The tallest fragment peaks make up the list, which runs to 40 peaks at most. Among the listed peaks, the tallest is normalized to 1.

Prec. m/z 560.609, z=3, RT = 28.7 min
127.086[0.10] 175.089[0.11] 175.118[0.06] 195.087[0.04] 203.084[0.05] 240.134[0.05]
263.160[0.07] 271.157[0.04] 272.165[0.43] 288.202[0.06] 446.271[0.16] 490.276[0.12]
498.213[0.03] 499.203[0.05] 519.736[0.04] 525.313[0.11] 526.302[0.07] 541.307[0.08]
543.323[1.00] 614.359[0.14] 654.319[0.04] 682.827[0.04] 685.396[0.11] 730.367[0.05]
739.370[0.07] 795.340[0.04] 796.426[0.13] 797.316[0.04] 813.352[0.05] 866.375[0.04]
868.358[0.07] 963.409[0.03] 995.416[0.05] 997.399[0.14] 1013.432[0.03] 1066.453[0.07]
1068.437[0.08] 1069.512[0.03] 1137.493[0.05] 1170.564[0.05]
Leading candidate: AMIGHTDSAE[-18.0106]AAPGTIR
P(correct): 0.80
Next best: something unlisted - 0.20
Marked peaks:
m/z 543.323: y5
m/z 272.165: y5++
m/z 446.271: y4
m/z 614.359: y6
m/z 796.426: y8
m/z 525.313: y5-H2O
m/z 685.396: y7
m/z 175.089: a2
m/z 1066.453: b11
m/z 263.160: y5-H2O++
m/z 739.370: y15++
m/z 526.302: y5-NH3
m/z 288.202: y2
m/z 175.118: y1
m/z 1170.564: y12
m/z 1137.493: b12
m/z 240.134: int. AAP
m/z 730.367: y15-H2O++
m/z 203.084: b2
m/z 995.416: b10
m/z 813.352: b8
m/z 795.340: b8-H2O
m/z 866.375: b9-H2O
m/z 682.827: y14++
m/z 654.319: y13++
m/z 195.087: int. GH
m/z 498.213: b10++
m/z 1069.512: y11

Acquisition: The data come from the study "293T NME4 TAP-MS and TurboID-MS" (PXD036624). Sampled organism(s): Homo sapiens. Sample conditions: strain: HEK293T; material: cells; treatment: bait: NME4. The proteins were cleaved with trypsin. Spectra were acquired by HCD fragmentation; the instrument was Q Exactive HF.